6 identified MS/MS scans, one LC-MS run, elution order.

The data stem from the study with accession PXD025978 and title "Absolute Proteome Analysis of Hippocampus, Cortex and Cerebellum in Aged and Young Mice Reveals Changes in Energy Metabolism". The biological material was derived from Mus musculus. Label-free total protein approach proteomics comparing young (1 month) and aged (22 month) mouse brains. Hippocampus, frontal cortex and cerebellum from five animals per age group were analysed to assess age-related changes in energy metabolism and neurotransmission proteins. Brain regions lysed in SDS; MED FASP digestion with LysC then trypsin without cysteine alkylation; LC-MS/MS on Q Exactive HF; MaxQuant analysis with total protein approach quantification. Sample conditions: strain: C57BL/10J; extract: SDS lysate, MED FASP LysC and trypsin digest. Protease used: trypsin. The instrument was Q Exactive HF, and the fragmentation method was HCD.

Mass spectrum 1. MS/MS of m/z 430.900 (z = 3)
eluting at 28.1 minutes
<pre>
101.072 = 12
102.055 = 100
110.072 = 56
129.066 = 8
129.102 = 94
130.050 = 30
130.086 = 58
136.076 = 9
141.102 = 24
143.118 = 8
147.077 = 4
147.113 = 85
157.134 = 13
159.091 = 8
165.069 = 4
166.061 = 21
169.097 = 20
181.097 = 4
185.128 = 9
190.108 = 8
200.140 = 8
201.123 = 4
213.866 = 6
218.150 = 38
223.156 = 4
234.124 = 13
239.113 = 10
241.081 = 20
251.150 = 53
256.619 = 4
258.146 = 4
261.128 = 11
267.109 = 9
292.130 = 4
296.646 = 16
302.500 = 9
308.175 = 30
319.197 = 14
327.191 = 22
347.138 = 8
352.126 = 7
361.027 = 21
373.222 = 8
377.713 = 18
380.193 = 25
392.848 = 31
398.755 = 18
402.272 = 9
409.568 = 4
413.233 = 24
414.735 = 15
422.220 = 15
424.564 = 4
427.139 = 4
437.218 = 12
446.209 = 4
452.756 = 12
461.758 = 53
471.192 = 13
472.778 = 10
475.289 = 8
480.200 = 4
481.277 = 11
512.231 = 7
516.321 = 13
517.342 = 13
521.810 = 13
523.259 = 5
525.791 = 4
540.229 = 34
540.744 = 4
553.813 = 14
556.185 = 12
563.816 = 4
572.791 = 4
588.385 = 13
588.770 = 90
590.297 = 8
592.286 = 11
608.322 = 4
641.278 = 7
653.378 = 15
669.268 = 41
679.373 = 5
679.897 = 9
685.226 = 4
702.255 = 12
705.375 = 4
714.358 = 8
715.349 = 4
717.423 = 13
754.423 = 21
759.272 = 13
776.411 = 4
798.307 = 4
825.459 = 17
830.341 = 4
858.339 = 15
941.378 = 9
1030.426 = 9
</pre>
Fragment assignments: y1 +K = 147.113; y4 +TRL = 517.342; y5 +A = 588.385; y6 +E = 717.423; y8++ +VQ = 472.778; b3 +M[Oxidation]QA = 347.138; b4 +V = 446.209; b10++ = 572.791; y1-H2O = 129.102; y1-NH3 = 130.086; y3-NH3++ = 200.140; y7-NH3++ = 414.735; y10-NH3++ = 563.816; precursor-CH4SO+++ = 409.568; imm Q = 101.072; imm E = 102.055
Matches:
- M[Oxidation]QAVQEATRLK | fairly high, 90%
Further peaks fit a co-eluting peptide: IHEGCEEPATHNALAK [z=4] - y2 = 218.150; b2 = 251.150; b3 = 380.193; y4 = 402.272; b6 = 669.268; y7 = 754.423; b7 = 798.307; y8 = 825.459

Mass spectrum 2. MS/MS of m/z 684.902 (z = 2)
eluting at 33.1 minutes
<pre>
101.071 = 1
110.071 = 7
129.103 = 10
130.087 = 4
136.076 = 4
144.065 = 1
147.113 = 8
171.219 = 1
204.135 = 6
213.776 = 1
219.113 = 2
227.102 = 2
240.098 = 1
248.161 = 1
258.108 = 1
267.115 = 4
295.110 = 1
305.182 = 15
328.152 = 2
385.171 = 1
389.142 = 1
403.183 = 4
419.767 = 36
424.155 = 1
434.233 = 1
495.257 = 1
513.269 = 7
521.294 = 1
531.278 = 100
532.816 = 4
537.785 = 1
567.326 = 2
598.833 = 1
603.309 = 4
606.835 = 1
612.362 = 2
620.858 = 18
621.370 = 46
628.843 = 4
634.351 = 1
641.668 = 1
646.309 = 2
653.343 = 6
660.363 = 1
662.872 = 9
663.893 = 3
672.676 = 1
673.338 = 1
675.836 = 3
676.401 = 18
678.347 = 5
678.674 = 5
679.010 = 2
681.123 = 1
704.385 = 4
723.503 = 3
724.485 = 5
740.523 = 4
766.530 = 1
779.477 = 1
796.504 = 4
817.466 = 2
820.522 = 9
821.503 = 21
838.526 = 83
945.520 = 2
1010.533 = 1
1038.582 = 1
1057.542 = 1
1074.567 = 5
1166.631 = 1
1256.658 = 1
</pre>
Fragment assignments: y1 +K = 147.113; y2 +G = 204.135; y3 +T = 305.182; y5 +PE = 531.278; y6 +D = 646.309; b6 = 723.503; b7 +D = 838.526; b7++ = 419.767; b9++ +PE = 532.816; y1-H2O = 129.103; y1-NH3 = 130.087; y5-H2O = 513.269; y10-H2O = 1038.582; b7-H2O = 820.522; b7-NH3 = 821.503; internal PE = 227.102; internal PET = 328.152; internal PETG = 385.171
Matches:
- RRVVIVDPETGK | high, 99%

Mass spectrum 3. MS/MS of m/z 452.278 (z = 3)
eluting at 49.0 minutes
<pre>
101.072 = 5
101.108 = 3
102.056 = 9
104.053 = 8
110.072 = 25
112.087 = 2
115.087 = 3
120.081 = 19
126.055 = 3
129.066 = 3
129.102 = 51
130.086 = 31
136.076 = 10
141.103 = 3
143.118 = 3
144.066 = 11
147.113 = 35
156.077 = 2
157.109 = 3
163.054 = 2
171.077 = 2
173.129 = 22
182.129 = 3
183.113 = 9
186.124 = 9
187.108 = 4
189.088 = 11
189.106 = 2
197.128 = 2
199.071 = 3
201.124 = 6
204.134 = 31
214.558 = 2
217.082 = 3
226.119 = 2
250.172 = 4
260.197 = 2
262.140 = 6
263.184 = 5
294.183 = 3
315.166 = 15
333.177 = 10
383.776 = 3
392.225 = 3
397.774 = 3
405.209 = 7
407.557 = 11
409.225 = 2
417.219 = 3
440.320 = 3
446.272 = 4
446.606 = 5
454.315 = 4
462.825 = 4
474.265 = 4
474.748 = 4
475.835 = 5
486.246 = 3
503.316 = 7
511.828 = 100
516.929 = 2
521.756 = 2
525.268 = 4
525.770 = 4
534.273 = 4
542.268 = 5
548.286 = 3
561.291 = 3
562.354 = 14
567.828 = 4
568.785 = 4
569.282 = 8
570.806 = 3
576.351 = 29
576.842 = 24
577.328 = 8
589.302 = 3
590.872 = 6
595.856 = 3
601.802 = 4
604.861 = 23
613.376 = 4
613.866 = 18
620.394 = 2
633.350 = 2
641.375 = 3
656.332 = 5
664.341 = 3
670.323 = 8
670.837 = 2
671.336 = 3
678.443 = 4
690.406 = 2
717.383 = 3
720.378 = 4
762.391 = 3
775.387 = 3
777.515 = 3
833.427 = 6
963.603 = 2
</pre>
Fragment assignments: y1 +K = 147.113; y2 +G = 204.134; y3 +E = 333.177; y5 +LD = 561.291; y7 +GV = 717.383; b4++ = 263.184; b7++ +IGV = 397.774; b8++ +L = 454.315; b9++ +D = 511.828; b10++ +E = 576.351; b11++ +G = 604.861; y1-H2O = 129.102; y1-NH3 = 130.086; y2-H2O = 186.124; y2-NH3 = 187.108; y3-H2O = 315.166; b6-NH3 = 678.443; b7-NH3 = 777.515; b9-NH3++ = 503.316; b11-H2O++ = 595.856; precursor-H2O+++ = 446.272; precursor-NH3+++ = 446.606; imm K = 101.108; imm E = 102.056; imm R-NH3 = 112.087
Matches:
- RLVRIGVLDEGK | high, 99%

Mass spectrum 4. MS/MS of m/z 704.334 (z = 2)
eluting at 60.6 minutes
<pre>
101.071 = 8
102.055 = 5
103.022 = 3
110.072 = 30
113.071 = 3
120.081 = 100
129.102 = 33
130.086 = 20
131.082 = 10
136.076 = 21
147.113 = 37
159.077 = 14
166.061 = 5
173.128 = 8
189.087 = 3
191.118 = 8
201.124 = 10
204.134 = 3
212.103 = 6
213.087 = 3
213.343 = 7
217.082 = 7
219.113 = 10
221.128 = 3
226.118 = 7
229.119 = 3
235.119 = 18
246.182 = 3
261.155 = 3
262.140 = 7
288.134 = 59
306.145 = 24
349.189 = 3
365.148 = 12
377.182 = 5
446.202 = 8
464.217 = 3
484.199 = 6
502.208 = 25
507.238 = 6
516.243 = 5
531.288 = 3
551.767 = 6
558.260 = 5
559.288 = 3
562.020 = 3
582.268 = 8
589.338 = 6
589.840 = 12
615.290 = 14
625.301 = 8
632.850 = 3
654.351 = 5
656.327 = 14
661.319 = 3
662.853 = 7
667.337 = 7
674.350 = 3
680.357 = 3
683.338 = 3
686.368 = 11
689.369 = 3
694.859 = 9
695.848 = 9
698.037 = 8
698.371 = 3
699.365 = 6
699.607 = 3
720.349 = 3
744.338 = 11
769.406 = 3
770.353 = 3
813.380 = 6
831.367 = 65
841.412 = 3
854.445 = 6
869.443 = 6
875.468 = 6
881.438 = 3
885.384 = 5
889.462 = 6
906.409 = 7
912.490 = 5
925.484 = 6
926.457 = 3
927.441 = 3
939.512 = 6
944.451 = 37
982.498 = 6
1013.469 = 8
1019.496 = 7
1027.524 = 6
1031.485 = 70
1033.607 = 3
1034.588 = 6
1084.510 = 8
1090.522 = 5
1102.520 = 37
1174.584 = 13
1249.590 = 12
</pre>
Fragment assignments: y1 +K = 147.113; y2 +D = 262.140; y3 +C = 365.148; y4 +H = 502.208; y5 +L = 615.290; y6 +E = 744.338; y7 +S = 831.367; y8 +L = 944.451; y9 +S = 1031.485; y9++ = 516.243; y10 +A = 1102.520; y10++ = 551.767; y11 +F = 1249.590; y11++ = 625.301; b2 +GT = 159.077; b3 +F = 306.145; b4 +A = 377.182; b5 +S = 464.217; y1-H2O = 129.102; y1-NH3 = 130.086; y4-H2O = 484.199; y9-H2O = 1013.469; y9-H2O++ = 507.238; y10-H2O = 1084.510; b3-H2O = 288.134; b5-H2O = 446.202; b6-H2O = 559.288; a2 = 131.082; a4 = 349.189; internal SL-CO = 173.128; internal SE-CO = 189.087; internal FA-CO = 191.118; internal SL = 201.124; internal SE = 217.082; internal FA = 219.113; imm E = 102.055; imm H = 110.072; imm F = 120.081
Matches:
- GTFASLSELHCDK | high, 99%

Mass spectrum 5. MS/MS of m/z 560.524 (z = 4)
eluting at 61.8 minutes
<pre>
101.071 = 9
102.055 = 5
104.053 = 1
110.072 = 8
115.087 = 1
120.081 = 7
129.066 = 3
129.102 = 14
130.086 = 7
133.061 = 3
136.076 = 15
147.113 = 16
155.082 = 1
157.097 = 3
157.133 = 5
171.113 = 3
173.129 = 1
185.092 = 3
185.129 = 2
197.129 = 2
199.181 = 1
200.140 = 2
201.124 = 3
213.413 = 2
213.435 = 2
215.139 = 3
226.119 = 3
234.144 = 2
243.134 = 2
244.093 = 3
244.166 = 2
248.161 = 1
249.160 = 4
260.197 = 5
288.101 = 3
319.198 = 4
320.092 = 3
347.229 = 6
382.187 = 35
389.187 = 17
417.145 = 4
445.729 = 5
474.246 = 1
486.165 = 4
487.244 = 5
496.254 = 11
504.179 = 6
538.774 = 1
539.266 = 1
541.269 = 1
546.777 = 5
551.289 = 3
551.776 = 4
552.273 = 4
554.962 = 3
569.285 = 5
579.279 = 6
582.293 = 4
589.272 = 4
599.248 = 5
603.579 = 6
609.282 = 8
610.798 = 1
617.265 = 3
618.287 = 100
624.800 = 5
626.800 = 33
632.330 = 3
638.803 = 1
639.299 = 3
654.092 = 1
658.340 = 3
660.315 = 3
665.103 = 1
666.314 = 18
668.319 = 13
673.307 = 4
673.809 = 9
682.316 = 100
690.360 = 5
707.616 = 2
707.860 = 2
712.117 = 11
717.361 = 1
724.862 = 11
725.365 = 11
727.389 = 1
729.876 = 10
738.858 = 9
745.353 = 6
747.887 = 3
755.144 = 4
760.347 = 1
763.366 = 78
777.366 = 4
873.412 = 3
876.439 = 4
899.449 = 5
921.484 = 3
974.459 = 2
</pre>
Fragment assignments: y1 +K = 147.113; y2 +L = 260.197; y3 +S = 347.229; y5 +CE = 579.279; y6 +S = 666.314; y7 +P = 763.366; y7++ = 382.187; b6 = 777.366; b6++ = 389.187; b7++ +L = 445.729; b8++ +T = 496.254; b10++ +ED = 618.287; b11++ +Q = 682.316; b12++ +L = 738.858; y1-H2O = 129.102; y1-NH3 = 130.086; y7-H2O = 745.353; b8-H2O++ = 487.244; b10-H2O++ = 609.282; b11-H2O++ = 673.307; b11-NH3++ = 673.809; internal PS-CO = 157.097; internal SL-CO = 173.129; internal PS = 185.092; internal LT-H2O = 197.129; internal SL = 201.124; internal LT = 215.139; internal DQ = 244.093; internal PSC = 288.101; internal SCE = 320.092; internal PSCE = 417.145; internal PSCES = 504.179; internal PSCESL = 617.265; imm Q = 101.071; imm E = 102.055; imm Y = 136.076
Matches:
- DRRYADLTEDQLPSCESLK | high, 99%

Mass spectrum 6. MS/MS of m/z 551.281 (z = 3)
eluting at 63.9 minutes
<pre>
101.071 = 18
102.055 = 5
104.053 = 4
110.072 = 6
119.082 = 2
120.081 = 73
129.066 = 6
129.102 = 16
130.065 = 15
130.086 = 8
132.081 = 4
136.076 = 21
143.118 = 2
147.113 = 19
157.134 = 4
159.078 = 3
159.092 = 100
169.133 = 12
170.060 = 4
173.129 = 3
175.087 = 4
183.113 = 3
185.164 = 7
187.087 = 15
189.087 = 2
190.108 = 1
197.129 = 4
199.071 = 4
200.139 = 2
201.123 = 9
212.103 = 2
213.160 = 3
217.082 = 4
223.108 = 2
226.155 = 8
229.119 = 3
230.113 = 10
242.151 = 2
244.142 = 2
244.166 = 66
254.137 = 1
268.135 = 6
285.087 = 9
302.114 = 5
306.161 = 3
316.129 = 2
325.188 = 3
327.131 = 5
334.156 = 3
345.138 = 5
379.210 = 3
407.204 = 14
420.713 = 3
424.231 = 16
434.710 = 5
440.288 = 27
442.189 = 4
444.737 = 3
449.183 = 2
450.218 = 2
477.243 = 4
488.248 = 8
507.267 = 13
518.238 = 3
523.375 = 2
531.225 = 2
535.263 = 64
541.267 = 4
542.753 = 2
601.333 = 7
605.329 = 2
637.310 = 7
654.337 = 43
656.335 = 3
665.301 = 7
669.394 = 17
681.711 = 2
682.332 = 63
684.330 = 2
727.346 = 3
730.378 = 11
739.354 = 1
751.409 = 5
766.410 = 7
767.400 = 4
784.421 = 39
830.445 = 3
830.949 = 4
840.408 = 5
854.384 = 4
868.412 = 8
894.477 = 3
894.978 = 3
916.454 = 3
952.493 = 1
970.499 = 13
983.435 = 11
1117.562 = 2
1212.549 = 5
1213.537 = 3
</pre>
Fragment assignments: y1 +K = 147.113; y2 +P = 244.166; y4 +PV = 440.288; y6 +TQ = 669.394; y7 +D = 784.421; y8 +W = 970.499; y9 +F = 1117.562; b2 +RS = 244.142; b3 +Y = 407.204; b4 +Q = 535.263; b4++ = 268.135; b5 +F = 682.332; b6 +W = 868.412; b6++ = 434.710; b7 +D = 983.435; b9 +TQ = 1212.549; y1-H2O = 129.102; y1-NH3 = 130.086; y2-H2O = 226.155; y7-H2O = 766.410; y7-NH3 = 767.400; y8-H2O = 952.493; y8-NH3++ = 477.243; y12-H2O++ = 739.354; b4-NH3 = 518.238; b5-NH3 = 665.301; a3 = 379.210; a4 = 507.267; a5 = 654.337; internal PV-CO = 169.133; internal DT-CO = 189.087; internal PV = 197.129; internal DT-H2O = 199.071; internal TQ-H2O = 212.103; internal DT = 217.082; internal TQ = 230.113; internal WD = 302.114; internal FW-CO = 306.161; internal QPV = 325.188; internal DTQ-H2O = 327.131; internal FW = 334.156; internal DTQ = 345.138; internal FWD = 449.183; imm Q = 101.071; imm F = 120.081; imm Y = 136.076; imm W = 159.092
Matches:
- RSYQFWDTQPVPK | high, 99%